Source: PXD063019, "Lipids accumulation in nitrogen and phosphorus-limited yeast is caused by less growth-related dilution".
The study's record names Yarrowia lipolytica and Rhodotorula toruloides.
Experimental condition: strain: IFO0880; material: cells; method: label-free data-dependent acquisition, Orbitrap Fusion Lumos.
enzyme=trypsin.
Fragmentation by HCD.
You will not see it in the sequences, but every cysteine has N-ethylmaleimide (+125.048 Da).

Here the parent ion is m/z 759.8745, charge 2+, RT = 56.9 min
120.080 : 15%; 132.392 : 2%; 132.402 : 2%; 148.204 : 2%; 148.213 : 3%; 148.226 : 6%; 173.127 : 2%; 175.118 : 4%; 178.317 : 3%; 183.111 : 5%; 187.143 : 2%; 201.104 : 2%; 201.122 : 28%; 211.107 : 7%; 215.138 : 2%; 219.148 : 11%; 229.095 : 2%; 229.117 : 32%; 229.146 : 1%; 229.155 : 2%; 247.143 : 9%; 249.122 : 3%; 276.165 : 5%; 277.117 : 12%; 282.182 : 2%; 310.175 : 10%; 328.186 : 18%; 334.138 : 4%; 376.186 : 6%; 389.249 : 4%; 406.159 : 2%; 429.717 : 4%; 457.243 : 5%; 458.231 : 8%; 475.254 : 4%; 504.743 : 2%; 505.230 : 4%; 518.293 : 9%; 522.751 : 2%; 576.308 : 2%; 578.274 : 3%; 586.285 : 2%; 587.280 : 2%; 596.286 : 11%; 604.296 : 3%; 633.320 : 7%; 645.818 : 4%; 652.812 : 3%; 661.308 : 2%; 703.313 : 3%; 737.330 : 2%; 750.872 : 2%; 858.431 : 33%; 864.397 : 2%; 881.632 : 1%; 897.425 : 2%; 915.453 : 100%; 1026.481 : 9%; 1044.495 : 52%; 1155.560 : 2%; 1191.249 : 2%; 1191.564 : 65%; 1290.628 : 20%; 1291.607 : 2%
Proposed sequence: EVVFEGPQDELTR [0.99]
Calculated mass: 1517.7362 Da
Share of listed intensity explained: 88%
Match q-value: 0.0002
Stretches of unproven order: E1-V2, P7-Q8
Peak assignments: y8+ at 915.45; y10+ at 1191.56; y9+ at 1044.50; y7+ at 858.43; b2+ at 229.12; a2+ at 201.12; y11+ at 1290.63; b3+ at 328.19; imm. F at 120.08; FE internal at 277.12; VF-CO internal at 219.15; y10++ at 596.29; b3-H2O+ at 310.18; y9-H2O+ at 1026.48; y4+ at 518.29; VF internal at 247.14; y8++ at 458.23; y5+ at 633.32; b2-H2O+ at 211.11; VFE internal at 376.19; b4-H2O+ at 457.24; y2+ at 276.17; y1+ at 175.12; b4+ at 475.25; y7++ at 429.72; y3+ at 389.25; y11++ at 645.82; FEG internal at 334.14; FE-CO internal at 249.12; b5+ at 604.30; y10-H2O++ at 587.28; LT internal at 215.14; p-H2O++ at 750.87; y9++ at 522.75; LT-CO internal at 187.14; b5-H2O+ at 586.29